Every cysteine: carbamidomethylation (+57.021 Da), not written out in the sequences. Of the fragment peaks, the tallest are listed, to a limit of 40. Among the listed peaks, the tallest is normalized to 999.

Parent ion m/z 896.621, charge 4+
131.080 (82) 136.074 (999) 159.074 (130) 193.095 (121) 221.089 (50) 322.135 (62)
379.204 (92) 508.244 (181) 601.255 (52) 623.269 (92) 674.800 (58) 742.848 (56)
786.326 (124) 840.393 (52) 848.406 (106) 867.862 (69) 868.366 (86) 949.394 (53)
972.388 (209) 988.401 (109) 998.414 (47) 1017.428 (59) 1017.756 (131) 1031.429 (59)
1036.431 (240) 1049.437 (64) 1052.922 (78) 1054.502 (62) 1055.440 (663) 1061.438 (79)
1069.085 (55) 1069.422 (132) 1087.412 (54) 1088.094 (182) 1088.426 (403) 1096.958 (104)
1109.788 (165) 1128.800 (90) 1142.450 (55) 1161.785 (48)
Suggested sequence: no peptide assigned
Neutral mass: 3582.455 Da

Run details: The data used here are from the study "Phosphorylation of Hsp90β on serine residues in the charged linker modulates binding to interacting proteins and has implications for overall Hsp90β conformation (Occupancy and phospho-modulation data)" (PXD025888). The sample comes from Homo sapiens. The instrument was Orbitrap Fusion.